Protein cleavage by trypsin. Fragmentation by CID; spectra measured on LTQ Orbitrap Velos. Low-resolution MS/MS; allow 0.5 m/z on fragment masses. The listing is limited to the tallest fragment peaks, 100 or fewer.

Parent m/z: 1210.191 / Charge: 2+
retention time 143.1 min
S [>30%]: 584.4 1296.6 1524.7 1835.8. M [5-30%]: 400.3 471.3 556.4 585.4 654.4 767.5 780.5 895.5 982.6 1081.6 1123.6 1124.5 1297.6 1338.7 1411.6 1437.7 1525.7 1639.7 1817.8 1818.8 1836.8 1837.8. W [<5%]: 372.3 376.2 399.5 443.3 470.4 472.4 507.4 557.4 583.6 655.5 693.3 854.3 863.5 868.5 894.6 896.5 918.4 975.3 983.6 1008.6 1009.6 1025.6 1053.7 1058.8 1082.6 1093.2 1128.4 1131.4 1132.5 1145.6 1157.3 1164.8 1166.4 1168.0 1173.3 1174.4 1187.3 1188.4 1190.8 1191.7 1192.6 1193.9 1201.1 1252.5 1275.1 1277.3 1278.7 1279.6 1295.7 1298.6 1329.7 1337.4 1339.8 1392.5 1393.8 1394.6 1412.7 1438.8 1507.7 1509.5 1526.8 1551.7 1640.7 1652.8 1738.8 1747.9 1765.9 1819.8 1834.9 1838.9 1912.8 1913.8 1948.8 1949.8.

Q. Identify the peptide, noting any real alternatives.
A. [+229.1629]-GIAIPVDLDSQVNTLFMK[+229.1629]
P(correct): 99%

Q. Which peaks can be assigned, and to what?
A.
- 1835.8: y14
- 584.4: b4
- 1524.7: y11
- 1296.6: y9
- 895.5: b7
- 1123.6: b9
- 471.3: b3
- 1836.8: y14 iso1
- 982.6: y6
- 654.4: y3
- 1411.6: y10
- 400.3: b2
- 1639.7: y12
- 1297.6: y9 iso1
- 1437.7: b12
- 1525.7: y11 iso1
- 556.4: a4
- 1081.6: y7
- 585.4: b4 iso1
- 780.5: b6
- 1124.5: b9 iso1
- 1338.7: b11
- 767.5: y4
- 1765.9: b15
- 868.5: y5
- 1912.8: b16
- 1008.6: b8
- 372.3: a2
- 1191.7: y8-H2O
- 896.5: b7 iso1
- 507.4: y2
- 472.4: b3 iso1
- 983.6: y6 iso1
- 1551.7: b13
- 1201.1: prec-H2O^2+
- 376.2: y1
- 1652.8: b14
- 443.3: a3
- 1339.8: b11 iso1
- 1738.8: y13
- 1009.6: b8 iso1
- 1640.7: y12 iso1
- 1913.8: b16 iso1
- 1438.8: b12 iso1
- 1082.6: y7 iso1
- 1412.7: y10 iso1
- 655.5: y3 iso1

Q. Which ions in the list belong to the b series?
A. b2, b3, b4, b6, b7, b8, b9, b11, b12, b13, b14, b15 and b16.

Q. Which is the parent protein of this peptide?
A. Inositol 1,4,5-trisphosphate-gated calcium channel ITPR2 (Itpr2, Q9Z329), residues 1548 to 1565.

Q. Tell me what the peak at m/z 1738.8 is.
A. m/z 1738.8 is y13: the last 13 residues (VDLDSQVNTLFMK), charge 1+.

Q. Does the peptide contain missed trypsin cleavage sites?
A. No site was missed.